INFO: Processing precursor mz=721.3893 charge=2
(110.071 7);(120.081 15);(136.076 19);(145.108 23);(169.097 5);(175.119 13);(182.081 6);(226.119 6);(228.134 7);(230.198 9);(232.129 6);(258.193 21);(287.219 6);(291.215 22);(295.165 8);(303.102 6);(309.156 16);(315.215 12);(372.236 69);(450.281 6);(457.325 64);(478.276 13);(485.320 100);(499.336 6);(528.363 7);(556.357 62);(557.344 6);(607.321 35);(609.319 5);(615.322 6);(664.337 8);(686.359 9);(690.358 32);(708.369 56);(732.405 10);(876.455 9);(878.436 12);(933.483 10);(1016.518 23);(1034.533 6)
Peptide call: [iTRAQ4plex]-GIYETPAGTILY
P(correct): 98%
Modifications: an iTRAQ 4-plex tag on the N-terminus
Precursor mass error: +1.3 ppm
Intensity explained: 35%
Bonds covered: 9 of 11
Taxon: Mus musculus
Neutral mass: 1440.764 Da
Termini: one end was not made by the enzyme
Ion assignments: 136.076 immonium Y | 145.108 whole tag | 182.081 y1 | 226.119 internal PAG | 287.219 a2 | 295.165 y2 | 315.215 b2 | 450.281 a3 | 478.276 b3 | 607.321 b4 | 690.358 b5-H2O | 708.369 b5 | 876.455 b7 | 933.483 b8 | 1016.518 b9-H2O | 1034.533 b9

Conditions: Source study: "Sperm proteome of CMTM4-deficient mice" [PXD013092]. Sample source (organism): Mus musculus. Sample details: material: sperm; itraq mix: Cmtm4 knockout and wild type. Peptides were generated by digestion with trypsin. The instrument was Q Exactive.